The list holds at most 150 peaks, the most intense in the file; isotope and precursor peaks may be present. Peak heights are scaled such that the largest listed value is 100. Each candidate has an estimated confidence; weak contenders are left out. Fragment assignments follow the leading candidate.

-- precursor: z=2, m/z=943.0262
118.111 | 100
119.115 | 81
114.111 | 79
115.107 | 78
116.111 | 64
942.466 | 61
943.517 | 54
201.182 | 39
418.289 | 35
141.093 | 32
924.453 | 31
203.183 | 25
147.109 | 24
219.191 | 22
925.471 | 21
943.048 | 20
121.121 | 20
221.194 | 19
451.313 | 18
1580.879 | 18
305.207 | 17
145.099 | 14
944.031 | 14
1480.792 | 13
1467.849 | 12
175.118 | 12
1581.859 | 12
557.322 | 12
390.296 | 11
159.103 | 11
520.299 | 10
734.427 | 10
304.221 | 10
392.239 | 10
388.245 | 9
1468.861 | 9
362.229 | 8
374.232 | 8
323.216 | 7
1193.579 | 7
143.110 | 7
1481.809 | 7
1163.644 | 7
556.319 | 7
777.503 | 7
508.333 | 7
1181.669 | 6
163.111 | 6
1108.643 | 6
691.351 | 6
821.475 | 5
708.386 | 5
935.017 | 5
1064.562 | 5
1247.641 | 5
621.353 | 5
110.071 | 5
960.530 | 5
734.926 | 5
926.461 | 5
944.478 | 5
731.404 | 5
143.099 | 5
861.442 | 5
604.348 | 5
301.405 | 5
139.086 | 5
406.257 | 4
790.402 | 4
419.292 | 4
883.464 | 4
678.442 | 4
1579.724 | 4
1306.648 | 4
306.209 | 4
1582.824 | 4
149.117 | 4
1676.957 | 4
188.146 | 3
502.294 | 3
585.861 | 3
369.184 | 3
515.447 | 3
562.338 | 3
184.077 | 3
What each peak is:
114.111: reporter ion
115.107: reporter ion
116.111: reporter ion
118.111: reporter ion
119.115: reporter ion
121.121: reporter ion
392.239: b1
451.313: y1
502.294: b2-H2O
520.299: b2
562.338: y2-NH3
621.353: b3
691.351: b4-NH3
708.386: b4
821.475: b5
1064.562: b7
1193.579: b8
ID: [iTRAQ8plex]-SQTSLNEELQK[iTRAQ8plex]
Confidence: strong, 90%
Close rivals: -
Modifications: an iTRAQ 8-plex tag on the N-terminus and an iTRAQ 8-plex tag on K11
Chemical formula: C66[13C]14H137N21[15N]2O28
Intensity explained: 39%
Protein match: nicotinamidase (C7M84_000007, A0A423TXX2)
Position in protein: 238-248
Protein's organism: Penaeus vannamei
Measured neutral mass: 1884.038 Da

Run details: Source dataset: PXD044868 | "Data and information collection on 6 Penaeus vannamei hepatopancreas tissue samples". Source species: Penaeus vannamei. The digestion used trypsin. Which instrument? Q Exactive HF.